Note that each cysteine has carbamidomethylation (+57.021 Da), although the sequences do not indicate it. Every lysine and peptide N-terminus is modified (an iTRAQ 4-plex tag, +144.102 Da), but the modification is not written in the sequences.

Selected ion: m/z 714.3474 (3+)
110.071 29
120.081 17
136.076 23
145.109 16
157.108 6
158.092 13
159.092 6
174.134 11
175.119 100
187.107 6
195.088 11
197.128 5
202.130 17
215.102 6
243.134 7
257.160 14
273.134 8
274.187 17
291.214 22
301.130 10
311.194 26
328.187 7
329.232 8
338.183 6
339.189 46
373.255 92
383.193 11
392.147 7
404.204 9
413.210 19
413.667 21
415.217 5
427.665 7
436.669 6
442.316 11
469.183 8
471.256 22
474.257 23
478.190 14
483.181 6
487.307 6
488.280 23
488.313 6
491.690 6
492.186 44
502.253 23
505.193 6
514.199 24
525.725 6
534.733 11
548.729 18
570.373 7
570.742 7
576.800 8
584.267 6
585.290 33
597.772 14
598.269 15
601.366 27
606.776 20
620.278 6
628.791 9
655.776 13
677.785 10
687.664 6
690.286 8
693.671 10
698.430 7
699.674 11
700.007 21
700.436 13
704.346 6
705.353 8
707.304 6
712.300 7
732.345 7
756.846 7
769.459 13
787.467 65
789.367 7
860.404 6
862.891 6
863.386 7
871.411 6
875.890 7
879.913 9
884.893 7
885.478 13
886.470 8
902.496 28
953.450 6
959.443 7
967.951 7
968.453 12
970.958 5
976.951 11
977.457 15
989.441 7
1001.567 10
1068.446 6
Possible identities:
  GHYTEGAELVDSVLDVVR with a calcium ion in place of two protons (+37.947 Da); the site is not settled, highly likely, 90%
Observed mass: 2140.020 Da
Annotated peaks: 175.119 (y1), 274.187 (y2), 373.255 (y3), 488.280 (y4), 601.366 (y5), 700.436 (y6), 787.467 (y7), 902.496 (y8), 1001.567 (y9), 705.353 (y13²⁺), 202.130 (b1), 339.189 (b2), 502.253 (b3), 732.345 (b5), 789.367 (b6), 860.404 (b7), 514.199 (b8²⁺), 570.742 (b9²⁺), 620.278 (b10²⁺), 677.785 (b11²⁺), 884.893 (b15²⁺), 157.108 (y1-H2O), 158.092 (y1-NH3), 257.160 (y2-NH3), 471.256 (y4-NH3), 769.459 (y7-H2O), 885.478 (y8-NH3), 585.290 (b4-H2O), 505.193 (b8-H2O²⁺), 712.300 (b12-H2O²⁺), 875.890 (b15-H2O²⁺), 174.134 (a1), 311.194 (a2), 474.257 (a3), 704.346 (a5), 187.107 (internal SV), 215.102 (internal VD), 273.134 (internal HY-CO), 301.130 (internal HY), 328.187 (internal LVD), 415.217 (internal LVDS), 110.071 (imm(H)), 136.076 (imm(Y)), 145.109 (whole tag)

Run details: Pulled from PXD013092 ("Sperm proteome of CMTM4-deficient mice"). Species: Mus musculus. Protease: trypsin. These spectra were measured on Q Exactive.